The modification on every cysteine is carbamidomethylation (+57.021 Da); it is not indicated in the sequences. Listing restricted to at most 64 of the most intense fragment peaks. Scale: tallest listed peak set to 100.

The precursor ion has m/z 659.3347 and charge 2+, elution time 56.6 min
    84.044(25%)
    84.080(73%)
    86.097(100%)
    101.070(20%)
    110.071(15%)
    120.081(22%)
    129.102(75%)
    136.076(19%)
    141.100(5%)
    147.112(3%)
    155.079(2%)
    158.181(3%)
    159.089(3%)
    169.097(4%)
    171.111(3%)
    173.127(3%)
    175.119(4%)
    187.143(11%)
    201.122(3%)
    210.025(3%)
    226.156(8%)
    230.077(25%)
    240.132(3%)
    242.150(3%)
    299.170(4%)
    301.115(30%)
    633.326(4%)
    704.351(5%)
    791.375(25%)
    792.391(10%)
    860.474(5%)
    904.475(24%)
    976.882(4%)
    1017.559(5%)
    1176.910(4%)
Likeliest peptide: DNALLSAIEESR
Match confidence: 0.99
Chemical formula: C54H92N16O22; Theoretical neutral mass: 1316.6572 Da; Error: -1.8 ppm; Backbone bonds with an ion: 5 of 11; Species: Mus musculus; Residues whose order the peaks leave open: D1-N2, L5-A7, I8-S11
Marked peaks: 175.119 = y(1) +R, 633.326 = y(5), 904.475 = y(8) +LSA, 1017.559 = y(9) +L, 230.077 = b(2) +DN, 301.115 = b(3) +A, 173.127 = internal-LS-CO, 201.122 = internal-LS, 299.170 = internal-NAL, 84.044 = imm(E-H2O), 86.097 = imm(L/I)

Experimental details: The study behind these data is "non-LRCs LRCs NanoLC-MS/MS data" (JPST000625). The specimen is from Mus musculus. Conditions of this sample: material: neural progenitor cells (CD133+CD24–), lateral ganglionic eminence; genotype: Tet-on H2B-GFP transgenic; treatment: doxycycline pulse at E9.5; time: embryonic day 17.5. For digestion, trypsin was used. The instrument in this experiment was Q Exactive.